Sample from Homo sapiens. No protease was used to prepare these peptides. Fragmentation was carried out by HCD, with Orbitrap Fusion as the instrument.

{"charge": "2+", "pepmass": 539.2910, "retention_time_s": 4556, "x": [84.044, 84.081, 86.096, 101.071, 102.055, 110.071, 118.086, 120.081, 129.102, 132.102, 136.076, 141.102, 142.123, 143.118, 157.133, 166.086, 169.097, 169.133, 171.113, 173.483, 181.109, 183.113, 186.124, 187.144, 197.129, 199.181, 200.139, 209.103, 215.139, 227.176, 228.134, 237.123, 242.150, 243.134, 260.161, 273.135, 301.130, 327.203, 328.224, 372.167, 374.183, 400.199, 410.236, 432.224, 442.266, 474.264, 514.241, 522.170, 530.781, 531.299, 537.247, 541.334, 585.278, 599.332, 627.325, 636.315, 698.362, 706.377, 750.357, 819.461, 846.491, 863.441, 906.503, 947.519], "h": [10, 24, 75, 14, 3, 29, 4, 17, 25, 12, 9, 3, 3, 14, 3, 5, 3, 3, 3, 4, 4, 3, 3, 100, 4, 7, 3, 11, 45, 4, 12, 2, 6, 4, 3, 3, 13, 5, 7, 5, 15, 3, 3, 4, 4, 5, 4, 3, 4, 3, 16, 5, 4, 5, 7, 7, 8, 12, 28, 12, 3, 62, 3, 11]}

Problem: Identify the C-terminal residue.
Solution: Phenylalanine [F].

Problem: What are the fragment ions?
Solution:
* 166.086 = y1
* 237.123 = y2
* 374.183 = y3
* 537.247 = y4
* 636.315 = y5
* 750.357 = y6
* 863.441 = y7
* 432.224 = y7²⁺
* 215.139 = b2
* 328.224 = b3
* 442.266 = b4
* 541.334 = b5
* 197.129 = b2-H2O
* 187.144 = a2
* 530.781 = p-NH3²⁺
* 181.109 = HA-CO internal
* 199.181 = LL-CO internal
* 200.139 = LN-CO internal
* 209.103 = HA internal
* 227.176 = LL internal
* 228.134 = LN internal
* 273.135 = YH-CO internal
* 301.130 = YH internal
* 327.203 = LNV internal
* 372.167 = YHA internal
* 400.199 = VYH internal
* 514.241 = NVYH internal
* 86.096 = Imm-L/I
* 110.071 = Imm-H
* 120.081 = Imm-F
* 136.076 = Imm-Y

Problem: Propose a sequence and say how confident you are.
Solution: TLLNVYHAF (very strong)